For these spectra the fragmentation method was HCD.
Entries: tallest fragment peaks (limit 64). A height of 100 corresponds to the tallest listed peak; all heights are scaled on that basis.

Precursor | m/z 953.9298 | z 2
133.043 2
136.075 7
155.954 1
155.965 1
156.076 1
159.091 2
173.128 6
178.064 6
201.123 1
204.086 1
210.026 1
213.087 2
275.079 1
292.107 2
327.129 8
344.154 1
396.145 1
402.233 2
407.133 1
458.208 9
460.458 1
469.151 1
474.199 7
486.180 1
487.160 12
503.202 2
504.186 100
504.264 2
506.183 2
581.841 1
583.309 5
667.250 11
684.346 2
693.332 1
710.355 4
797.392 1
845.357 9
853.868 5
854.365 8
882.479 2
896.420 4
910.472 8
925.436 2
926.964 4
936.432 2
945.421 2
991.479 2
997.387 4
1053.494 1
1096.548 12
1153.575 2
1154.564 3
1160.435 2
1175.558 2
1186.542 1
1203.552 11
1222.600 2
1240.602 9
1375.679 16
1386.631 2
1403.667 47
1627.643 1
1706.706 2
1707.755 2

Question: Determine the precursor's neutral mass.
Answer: It is 1905.845 Da, since (m/z − 1.00728) × 2 gives that value.

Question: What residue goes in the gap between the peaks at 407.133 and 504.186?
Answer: The residue matching the gap of 97.053 is proline (P), residue mass 97.053.

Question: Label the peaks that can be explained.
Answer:
mz,ion
407.133,y4
504.186,y5 +P
667.250,y6 +Y
997.387,y9 +WGS
853.868,y15(2+)
201.123,b2 +SL
797.392,b7
910.472,b8 +I
1096.548,b9 +W
1153.575,b10 +G
1240.602,b11 +S
1403.667,b12 +Y
275.079,y3-H2O
487.160,y5-NH3
845.357,y15-NH3(2+)
1222.600,b11-H2O
1386.631,b12-NH3
693.332,b12-H2O(2+)
173.128,a2
882.479,a8
1375.679,a12
945.421,prec-NH3(2+)
213.087,internal-PD
327.129,internal-PDN
710.355,internal-PDNRNI
136.075,Y immonium
159.091,W immonium
854.365,y15(2+)+i

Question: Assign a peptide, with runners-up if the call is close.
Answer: SLPDNRNIWGSYPNNCG
ID confidence: very strong, 99%
Close rivals: -

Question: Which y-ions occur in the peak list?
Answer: y4, y5, y6, y9 and y15.

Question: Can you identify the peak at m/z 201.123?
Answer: m/z 201.123 is b2: the first 2 residues (SL), charge 1+.